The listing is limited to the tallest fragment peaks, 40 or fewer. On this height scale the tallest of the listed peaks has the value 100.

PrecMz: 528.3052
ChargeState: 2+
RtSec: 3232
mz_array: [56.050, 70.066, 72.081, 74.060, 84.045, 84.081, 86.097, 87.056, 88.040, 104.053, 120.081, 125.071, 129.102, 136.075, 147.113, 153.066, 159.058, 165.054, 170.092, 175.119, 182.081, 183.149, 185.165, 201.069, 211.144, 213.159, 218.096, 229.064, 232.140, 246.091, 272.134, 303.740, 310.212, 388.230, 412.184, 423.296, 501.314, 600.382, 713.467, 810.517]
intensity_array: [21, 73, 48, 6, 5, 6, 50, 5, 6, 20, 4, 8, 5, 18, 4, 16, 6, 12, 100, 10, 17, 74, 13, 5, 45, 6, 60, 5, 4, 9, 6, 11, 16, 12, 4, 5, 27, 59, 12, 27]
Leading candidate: NMPIVLVNR - almost certain, 99%
PTMs: none
Formula: C46H82N14O12S
Monoisotopic mass: 1054.5957 Da
Error: +0.1 ppm
Matched intensity: 69%
Neutral mass: 1054.596 Da
Fragment annotation:
70.066: Imm-P
72.081: Imm-V
86.097: Imm-L/I
87.056: a1
104.053: Imm-M
175.119: y1
183.149: internal PI-CO
185.165: internal IV-CO
211.144: internal PI
213.159: internal IV
218.096: a2
229.064: b2-NH3
246.091: b2
272.134: y2-NH3
310.212: internal PIV
388.230: y3
423.296: internal PIVL
501.314: y4
600.382: y5
713.467: y6
810.517: y7

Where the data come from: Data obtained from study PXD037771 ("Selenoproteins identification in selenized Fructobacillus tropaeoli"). Species: Fructobacillus tropaeoli. The sample: strain: CRL 2034; material: cell-free extract; medium: MRSf; time: 24 h growth; extract: size-exclusion chromatography selenium peak fraction, trypsin digest. The digestion used trypsin. Precursors were fragmented using HCD; instrument: Q Exactive HF.